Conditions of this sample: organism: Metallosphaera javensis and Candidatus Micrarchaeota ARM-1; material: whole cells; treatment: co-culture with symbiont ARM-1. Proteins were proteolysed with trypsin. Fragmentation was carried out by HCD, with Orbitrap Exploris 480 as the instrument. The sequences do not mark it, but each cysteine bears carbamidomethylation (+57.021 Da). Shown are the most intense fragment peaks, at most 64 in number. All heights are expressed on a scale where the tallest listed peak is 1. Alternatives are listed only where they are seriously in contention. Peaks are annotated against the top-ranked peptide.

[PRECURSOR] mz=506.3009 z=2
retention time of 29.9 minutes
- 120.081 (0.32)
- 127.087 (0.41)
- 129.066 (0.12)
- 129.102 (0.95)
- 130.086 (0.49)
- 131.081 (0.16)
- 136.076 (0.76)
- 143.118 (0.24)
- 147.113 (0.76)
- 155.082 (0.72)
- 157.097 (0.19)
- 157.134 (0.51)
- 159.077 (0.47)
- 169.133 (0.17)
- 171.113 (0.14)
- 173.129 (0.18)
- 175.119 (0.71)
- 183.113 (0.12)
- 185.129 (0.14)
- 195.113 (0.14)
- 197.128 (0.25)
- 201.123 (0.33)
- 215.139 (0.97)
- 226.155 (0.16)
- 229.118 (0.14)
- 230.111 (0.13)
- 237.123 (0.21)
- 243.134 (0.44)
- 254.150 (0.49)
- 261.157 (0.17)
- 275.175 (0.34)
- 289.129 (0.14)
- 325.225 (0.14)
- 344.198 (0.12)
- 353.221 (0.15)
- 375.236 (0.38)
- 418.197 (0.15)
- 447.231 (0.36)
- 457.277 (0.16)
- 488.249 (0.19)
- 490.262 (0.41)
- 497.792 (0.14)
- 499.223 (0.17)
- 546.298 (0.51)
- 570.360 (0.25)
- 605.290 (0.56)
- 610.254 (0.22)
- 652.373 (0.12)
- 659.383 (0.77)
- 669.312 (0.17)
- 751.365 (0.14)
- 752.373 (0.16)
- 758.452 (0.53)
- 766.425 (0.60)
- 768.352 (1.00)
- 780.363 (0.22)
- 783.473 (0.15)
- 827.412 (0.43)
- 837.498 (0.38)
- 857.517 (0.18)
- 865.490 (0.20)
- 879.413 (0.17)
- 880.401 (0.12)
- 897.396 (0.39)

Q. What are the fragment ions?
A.
- y1 +R, 175.119
- y4 +GSQ, 447.231
- y5 +V, 546.298
- y6 +L, 659.383
- y7 +V, 758.452
- y8 +V, 857.517
- b2 +GP, 155.082
- b3 +V, 254.150
- b4 +V, 353.221
- a2, 127.087
- a3, 226.155
- a4, 325.225
- precursor-NH3²⁺, 497.792

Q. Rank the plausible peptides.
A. GPVVLVGSQR (very high, 99%)

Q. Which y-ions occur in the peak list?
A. y1, y4, y5, y6, y7 and y8.

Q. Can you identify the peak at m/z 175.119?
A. The peak at m/z 175.119 is y1: the last residue (R), charge 1+.

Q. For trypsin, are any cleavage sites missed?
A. Missed cleavages: none.

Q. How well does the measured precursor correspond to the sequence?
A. The mass error is 0.0 ppm, as the calculated m/z is 506.3009.